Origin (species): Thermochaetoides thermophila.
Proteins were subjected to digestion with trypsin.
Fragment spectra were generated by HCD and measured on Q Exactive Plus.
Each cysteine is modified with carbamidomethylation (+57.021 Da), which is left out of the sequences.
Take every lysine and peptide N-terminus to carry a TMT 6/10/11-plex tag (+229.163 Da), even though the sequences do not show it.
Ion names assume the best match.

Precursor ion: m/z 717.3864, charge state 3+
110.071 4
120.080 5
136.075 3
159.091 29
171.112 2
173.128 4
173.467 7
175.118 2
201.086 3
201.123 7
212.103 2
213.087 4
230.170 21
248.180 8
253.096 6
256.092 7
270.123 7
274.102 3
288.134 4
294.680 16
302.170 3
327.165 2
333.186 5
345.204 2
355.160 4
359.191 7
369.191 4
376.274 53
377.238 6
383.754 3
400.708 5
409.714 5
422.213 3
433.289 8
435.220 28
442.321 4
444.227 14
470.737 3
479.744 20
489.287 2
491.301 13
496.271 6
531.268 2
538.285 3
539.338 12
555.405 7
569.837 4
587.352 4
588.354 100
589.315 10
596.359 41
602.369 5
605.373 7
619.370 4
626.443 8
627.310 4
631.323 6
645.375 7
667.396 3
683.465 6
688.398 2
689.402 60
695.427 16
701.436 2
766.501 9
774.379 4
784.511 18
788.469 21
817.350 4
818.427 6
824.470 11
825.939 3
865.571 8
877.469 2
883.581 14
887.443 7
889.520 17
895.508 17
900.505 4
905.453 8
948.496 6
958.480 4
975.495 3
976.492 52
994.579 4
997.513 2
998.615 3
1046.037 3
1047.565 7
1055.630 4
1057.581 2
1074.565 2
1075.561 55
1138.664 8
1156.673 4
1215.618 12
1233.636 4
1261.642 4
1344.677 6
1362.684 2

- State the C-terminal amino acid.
  K = lysine.

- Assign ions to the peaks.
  {"y1 +K": 376.274, "y2 +D": 491.301, "y3 +P": 588.354, "y3^2": 294.680, "y4 +T": 689.402, "y4^2": 345.204, "y5 +V": 788.469, "y6 +T": 889.520, "b1 +F": 377.238, "b3 +PD": 589.315, "b5 +QT": 818.427, "b6 +S": 905.453, "b7 +A": 976.492, "b8 +V": 1075.561, "b9 +W": 1261.642, "b10 +T": 1362.684, "y7-H2O": 1057.581, "b6-H2O": 887.443, "b7-H2O": 958.480, "b10-H2O": 1344.677, "a7": 948.496, "a8": 1047.565, "a9": 1233.636, "int. AV": 171.112, "int. TV-CO": 173.128, "int. TV": 201.123, "int. PD": 213.087, "int. WT-H2O": 270.123, "int. WT": 288.134, "int. TVT": 302.170, "int. TSAV": 359.191, "int. SAVW": 444.227, "immonium F": 120.080, "immonium W": 159.091, "intact tag": 230.170}

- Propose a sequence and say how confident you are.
  FPDQTSAVWTVTPDK, probability 0.99